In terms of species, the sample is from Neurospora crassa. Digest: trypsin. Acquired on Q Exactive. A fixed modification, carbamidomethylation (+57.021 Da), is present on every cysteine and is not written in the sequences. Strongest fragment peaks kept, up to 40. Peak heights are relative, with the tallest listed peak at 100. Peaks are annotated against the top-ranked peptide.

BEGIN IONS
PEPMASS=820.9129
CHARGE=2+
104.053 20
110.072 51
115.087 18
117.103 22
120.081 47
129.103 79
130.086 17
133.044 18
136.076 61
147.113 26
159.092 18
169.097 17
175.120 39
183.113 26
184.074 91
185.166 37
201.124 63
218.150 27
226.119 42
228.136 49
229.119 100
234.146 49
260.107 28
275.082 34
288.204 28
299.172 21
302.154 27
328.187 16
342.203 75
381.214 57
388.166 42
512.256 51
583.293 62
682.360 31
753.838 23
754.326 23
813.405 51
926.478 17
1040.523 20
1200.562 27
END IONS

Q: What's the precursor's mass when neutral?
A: 1639.811 Da, where the mass equals 2 times (m/z − 1.00728).

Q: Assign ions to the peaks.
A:
mz,ion
104.053,imm. M
120.081,imm. F
129.103,y1-H2O
130.086,y1-NH3
133.044,imm. C(cam)
147.113,y1
201.124,a2
228.136,internal NI
229.119,b2
234.146,y2
260.107,internal VC
275.082,internal CN
302.154,internal MVA
328.187,internal DIV
342.203,b3
381.214,y3
388.166,internal CNI
512.256,y4
583.293,y5
682.360,y6
813.405,y7
926.478,y8
1040.523,y9
1200.562,y10

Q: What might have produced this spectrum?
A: LDIVCNIMVAMFSK
Confidence: 0.99
Alternative assignments: none found

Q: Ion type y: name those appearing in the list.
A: y1, y2, y3, y4, y5, y6, y7, y8, y9 and y10.